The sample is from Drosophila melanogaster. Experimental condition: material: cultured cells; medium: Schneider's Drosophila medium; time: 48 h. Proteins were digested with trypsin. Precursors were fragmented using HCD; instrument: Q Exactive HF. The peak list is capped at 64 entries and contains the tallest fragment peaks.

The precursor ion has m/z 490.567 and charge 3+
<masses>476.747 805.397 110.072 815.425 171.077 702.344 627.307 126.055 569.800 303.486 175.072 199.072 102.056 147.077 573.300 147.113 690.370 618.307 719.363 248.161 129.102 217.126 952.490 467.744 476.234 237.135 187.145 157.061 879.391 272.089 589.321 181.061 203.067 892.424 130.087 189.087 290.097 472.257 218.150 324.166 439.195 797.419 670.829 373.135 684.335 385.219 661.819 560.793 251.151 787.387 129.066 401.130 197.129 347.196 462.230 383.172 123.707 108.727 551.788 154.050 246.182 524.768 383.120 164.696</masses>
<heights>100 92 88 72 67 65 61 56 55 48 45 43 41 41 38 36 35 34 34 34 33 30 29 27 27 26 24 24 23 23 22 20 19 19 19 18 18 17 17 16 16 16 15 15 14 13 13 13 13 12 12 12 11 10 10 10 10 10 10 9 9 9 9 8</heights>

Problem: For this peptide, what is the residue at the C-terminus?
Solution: It is lysine (K).

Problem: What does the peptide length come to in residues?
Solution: Its length is 13 residues.

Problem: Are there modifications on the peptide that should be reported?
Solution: No.

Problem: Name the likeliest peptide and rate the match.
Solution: ESDSVHIETSHTK
Match probability: 99%
Next best: nothing close

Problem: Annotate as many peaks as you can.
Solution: {"a1": 102.056, "immonium H": 110.072, "y1-H2O": 129.102, "y1-NH3": 130.087, "y1": 147.113, "a2": 189.087, "b2-H2O": 199.072, "int SD": 203.067, "int VH": 237.135, "y2": 248.161, "int HI": 251.151, "int SVH": 324.166, "y3": 385.219, "b4-H2O": 401.130, "int DSVH": 439.195, "y8-H2O^2+": 467.744, "y4": 472.257, "y8^2+": 476.747, "y10-H2O^2+": 560.793, "y10^2+": 569.800, "y5": 573.300, "y11-H2O^2+": 618.307, "y11^2+": 627.307, "y12-H2O^2+": 661.819, "y12^2+": 670.829, "y6-H2O": 684.335, "y6": 702.344, "y7-H2O": 797.419, "y7": 815.425, "b8-H2O": 879.391, "y8": 952.490}
Looks chimeric with: SSDTIEEAK (2+), giving b2 175.072, y2 218.150, b3 290.097, y3 347.196, y4 476.234, y5 589.321, y6 690.370, y7 805.397, y8 892.424